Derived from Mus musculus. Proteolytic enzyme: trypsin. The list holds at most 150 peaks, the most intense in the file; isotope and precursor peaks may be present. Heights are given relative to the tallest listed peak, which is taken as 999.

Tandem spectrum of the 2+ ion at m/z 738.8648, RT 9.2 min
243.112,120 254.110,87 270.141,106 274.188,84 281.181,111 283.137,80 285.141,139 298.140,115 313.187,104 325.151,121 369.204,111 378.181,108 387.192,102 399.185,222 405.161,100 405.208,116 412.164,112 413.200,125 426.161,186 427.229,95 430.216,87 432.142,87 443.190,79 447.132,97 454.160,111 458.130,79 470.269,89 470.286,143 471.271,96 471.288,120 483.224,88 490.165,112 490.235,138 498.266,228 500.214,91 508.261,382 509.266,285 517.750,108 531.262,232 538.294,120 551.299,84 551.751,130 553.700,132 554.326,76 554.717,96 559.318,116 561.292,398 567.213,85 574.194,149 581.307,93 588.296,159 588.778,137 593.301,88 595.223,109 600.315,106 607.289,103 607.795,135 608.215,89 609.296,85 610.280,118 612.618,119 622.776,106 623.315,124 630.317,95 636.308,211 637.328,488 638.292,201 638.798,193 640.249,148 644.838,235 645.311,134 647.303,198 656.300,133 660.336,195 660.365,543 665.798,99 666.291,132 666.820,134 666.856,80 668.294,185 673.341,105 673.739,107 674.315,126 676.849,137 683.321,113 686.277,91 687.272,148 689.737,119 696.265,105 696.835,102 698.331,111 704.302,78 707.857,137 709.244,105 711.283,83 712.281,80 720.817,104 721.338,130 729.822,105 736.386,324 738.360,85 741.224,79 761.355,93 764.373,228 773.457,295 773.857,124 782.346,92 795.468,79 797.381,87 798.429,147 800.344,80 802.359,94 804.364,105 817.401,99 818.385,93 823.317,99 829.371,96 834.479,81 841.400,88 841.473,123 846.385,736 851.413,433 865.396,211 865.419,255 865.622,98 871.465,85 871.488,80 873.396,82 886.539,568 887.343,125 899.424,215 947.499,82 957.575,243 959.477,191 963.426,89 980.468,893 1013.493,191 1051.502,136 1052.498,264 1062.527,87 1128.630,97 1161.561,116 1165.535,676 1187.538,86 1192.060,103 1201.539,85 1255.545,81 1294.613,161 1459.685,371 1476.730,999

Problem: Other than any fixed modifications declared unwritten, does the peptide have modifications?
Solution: Yes, it bears carbamidomethylation on C3.

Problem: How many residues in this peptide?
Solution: The peptide is 16 residues long.

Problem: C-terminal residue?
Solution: K, that is, lysine.

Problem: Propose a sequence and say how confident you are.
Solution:
  TSC[Carbamidomethyl]GNALLVGVGGSGK | 0.90

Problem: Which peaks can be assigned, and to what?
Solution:
y5	405.21
y7	561.29
y8	660.37
y9	773.46
y10	886.54
y11	957.58
y13	1128.63
y14++	644.84
b7	704.30
b8	817.40
y5-H2O	387.19
y11-H2O++	470.29
b6-NH3	574.19
b7-NH3	687.27
b9-NH3	899.42

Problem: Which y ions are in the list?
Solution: y5, y7, y8, y9, y10, y11, y13 and y14.

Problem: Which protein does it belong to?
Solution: Dynein axonemal heavy chain 8 (Dnah8, Q91XQ0), residues 3052 to 3067.

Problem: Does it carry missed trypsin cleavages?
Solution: Missed sites: 0.